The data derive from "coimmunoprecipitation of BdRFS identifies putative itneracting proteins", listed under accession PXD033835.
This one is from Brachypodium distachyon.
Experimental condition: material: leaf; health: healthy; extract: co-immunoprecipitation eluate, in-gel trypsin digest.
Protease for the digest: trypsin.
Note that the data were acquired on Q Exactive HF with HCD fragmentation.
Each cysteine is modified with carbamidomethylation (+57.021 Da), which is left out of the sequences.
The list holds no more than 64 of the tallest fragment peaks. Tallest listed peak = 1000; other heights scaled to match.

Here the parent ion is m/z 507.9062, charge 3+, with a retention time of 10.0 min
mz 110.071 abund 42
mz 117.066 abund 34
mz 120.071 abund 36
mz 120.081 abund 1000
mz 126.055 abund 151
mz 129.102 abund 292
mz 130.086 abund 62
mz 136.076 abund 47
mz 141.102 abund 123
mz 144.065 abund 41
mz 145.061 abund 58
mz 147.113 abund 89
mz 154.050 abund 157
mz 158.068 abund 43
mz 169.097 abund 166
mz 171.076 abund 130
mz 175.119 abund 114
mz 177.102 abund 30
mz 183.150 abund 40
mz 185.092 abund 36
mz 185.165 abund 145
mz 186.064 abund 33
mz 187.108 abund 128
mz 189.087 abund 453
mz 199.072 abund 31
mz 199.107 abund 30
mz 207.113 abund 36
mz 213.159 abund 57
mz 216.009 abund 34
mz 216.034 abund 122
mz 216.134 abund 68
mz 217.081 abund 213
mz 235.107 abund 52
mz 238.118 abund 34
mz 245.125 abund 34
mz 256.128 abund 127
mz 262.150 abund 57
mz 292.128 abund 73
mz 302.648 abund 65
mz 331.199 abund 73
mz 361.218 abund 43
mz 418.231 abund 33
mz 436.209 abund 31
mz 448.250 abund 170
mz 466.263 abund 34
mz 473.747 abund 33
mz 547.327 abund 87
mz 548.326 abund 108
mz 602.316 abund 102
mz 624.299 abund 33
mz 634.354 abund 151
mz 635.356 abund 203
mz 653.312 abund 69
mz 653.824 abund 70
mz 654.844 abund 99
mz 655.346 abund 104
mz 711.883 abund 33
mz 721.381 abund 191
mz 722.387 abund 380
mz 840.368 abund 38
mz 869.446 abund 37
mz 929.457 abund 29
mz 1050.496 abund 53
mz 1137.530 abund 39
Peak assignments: 129.10 [y(1)-H2O]; 130.09 [y(1)-NH3]; 147.11 [y(1)]; 189.09 [a(2)]; 199.07 [b(2)-H2O]; 216.13 [y(2)-H2O]; 217.08 [b(2)]; 331.20 [y(3)]; 418.23 [y(4)]; 602.32 [y(6)]; 653.31 [y(13)^2+]; 840.37 [y(8)]; 1050.50 [y(10)]; 1137.53 [y(11)]
Hits:
1) SEPASPISEPSSPSK, carrying a sodium ion in place of a proton (+21.982 Da) at an undetermined site | 0.90
Taxon: Brachypodium distachyon